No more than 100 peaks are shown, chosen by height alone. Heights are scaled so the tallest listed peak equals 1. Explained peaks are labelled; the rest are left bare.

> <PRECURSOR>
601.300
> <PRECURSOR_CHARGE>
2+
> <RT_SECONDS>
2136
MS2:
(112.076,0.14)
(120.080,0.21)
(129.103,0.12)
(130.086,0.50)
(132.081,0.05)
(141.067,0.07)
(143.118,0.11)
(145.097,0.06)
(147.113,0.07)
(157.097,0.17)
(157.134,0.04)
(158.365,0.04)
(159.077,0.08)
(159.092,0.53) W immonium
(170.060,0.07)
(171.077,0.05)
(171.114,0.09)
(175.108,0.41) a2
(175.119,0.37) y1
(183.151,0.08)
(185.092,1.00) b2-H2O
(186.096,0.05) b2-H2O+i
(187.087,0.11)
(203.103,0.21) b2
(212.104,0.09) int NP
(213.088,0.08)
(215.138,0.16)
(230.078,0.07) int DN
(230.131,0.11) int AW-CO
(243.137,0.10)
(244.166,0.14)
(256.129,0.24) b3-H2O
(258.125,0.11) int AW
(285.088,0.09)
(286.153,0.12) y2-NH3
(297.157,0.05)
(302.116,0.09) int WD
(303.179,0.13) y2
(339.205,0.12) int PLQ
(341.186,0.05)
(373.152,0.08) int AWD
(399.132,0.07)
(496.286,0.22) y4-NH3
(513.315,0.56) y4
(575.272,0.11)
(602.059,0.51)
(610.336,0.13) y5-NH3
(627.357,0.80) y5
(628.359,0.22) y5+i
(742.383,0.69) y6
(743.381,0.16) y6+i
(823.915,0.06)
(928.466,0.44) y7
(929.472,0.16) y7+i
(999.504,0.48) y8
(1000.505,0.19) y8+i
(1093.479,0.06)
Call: TTAWDNPLQR [very high]
Modified residues: none; Theoretical neutral mass: 1200.5887 Da; Backbone bonds with an ion: 7 of 9; Neutral mass: 1200.585 Da; Order not shown by the fragments: P7-L8

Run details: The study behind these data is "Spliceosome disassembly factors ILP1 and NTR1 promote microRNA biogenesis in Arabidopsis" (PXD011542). Organism of origin: Arabidopsis thaliana. Recorded for this sample: material: flowers; genotype: ILP1-GFP transgenic; treatment: pull-down with ILP1-GFP bait; extract: GFP-Trap immunoprecipitate. Cleavage enzyme: trypsin. These are HCD spectra acquired on LTQ Orbitrap Elite.